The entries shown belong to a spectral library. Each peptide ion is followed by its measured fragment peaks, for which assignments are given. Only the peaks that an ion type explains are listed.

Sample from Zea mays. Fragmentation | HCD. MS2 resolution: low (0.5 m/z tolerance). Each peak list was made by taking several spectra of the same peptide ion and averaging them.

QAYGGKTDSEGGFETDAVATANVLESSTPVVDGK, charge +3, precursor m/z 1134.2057
	186.12,20 [y2-H2O]
	200.12,16 [b2]
	204.17,30 [y2]
	319.22,41 [y3]
	363.21,18 [b3]
	411.29,24 [b8 2+]
	418.30,29 [y4]
	596.43,16 [y6-H2O]
	614.48,100 [y6]
	715.55,28 [y7]
	802.54,26 [y8]
	822.62,17 [b16 2+]
	889.49,42 [y9]
	890.62,30 [y9 13C]
	1018.58,39 [y10]
	1019.60,31 [y10 13C]
	1131.62,57 [y11]
	1344.82,22 [y13]
	1345.88,20 [y13 13C]
	1516.98,15 [y15]
	1517.90,16 [y15 13C]
	1587.97,15 [y16]
	1589.00,17 [y16 13C]
Estimated confidence: almost certain

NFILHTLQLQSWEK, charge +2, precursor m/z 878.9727
	147.17,24 [y1]
	159.15,49 [imm W]
	234.17,74 [a2]
	258.17,24 [y2-H2O]
	262.16,91 [b2]
	276.22,23 [y2]
	358.18,17 [b3-NH3]
	375.26,100 [b3]
	376.26,27 [b3 13C]
	462.31,21 [y3]
	549.34,39 [y4]
	550.36,17 [y4 13C]
	625.43,22 [b5]
	626.54,43 [y10-H2O 2+]
	635.51,36 [y10 2+]
	677.49,20 [y5]
	726.48,23 [b6]
	790.53,27 [y6]
	918.56,19 [y7]
	967.60,28 [b8]
	968.66,19 [b8 13C]
	1031.64,37 [y8]
	1032.65,18 [y8 13C]
	1132.65,59 [y9]
	1133.70,31 [y9 13C]
	1269.73,64 [y10]
	1270.77,42 [y10 13C]
	1382.83,38 [y11]
	1383.92,35 [y11 13C]
Estimated confidence: almost certain

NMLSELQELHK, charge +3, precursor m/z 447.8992
	147.15,43 [y1]
	229.08,23 [b2-NH3]
	246.09,23 [b2]
	266.21,59 [y2-H2O]
	284.21,93 [y2]
	359.18,21 [b3]
	380.28,25 [y3-NH3]
	384.34,31 [y6 2+]
	397.27,47 [y3]
	492.42,60 [y8 2+]
	508.35,43 [y4-H2O]
	526.39,64 [y4]
	636.41,26 [y5-H2O]
	654.47,69 [y5]
	767.53,100 [y6]
	768.54,27 [y6 13C]
	896.59,32 [y7]
	983.58,64 [y8]
Estimated confidence: almost certain